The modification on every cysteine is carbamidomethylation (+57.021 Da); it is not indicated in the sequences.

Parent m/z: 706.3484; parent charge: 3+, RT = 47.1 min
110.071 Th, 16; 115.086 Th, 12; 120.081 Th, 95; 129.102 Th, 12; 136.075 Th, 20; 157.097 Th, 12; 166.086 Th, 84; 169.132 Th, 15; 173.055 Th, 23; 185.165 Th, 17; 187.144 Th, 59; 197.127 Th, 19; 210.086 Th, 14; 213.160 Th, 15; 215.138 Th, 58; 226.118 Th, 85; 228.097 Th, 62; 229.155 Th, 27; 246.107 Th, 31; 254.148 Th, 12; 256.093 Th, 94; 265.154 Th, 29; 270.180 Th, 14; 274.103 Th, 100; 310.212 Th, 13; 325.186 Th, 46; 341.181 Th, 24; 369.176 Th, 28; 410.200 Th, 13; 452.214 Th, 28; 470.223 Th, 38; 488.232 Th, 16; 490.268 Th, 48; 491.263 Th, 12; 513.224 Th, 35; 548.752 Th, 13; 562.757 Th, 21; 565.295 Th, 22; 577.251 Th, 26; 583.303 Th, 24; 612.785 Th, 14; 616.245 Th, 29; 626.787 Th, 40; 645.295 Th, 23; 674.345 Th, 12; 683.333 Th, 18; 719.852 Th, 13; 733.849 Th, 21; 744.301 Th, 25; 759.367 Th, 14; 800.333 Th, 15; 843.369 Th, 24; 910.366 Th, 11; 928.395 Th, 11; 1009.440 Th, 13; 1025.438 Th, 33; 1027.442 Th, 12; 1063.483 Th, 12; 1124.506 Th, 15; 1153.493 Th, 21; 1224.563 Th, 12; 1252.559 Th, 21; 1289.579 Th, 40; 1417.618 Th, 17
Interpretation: DGTLTLVGAPEHDHPSPQVF (fairly high, 90%)
Formula: C94H141N25O31
Monoisotopic mass: 2116.0225 Da
Error: +0.4 ppm
Bond coverage: 9 of 19
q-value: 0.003
Precursor neutral mass: 2116.023 Da
Termini: one end was not made by the enzyme
Order not shown by the fragments: D1-G2, L4-T5, L6-A9, P10-E11, H12-H14, P15-S16, P17-Q18
Explained peaks:
110.071 → imm H
120.081 → imm F
166.086 → y1
173.055 → b2
226.118 → int. GAP
246.107 → a3
256.093 → b3-H2O
265.154 → y2
270.180 → int. LVG
274.103 → b3
325.186 → int. PQV
369.176 → b4-H2O
410.200 → int. PSPQ
470.223 → b5-H2O
488.232 → b5
490.268 → y4
583.303 → b6-H2O
616.245 → int. PEHDH
645.295 → y11²⁺
674.345 → y6
1063.483 → y9
1289.579 → y11

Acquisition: Cleavage enzyme: trypsin. Instrument used: Q Exactive. Fragmentation used: HCD.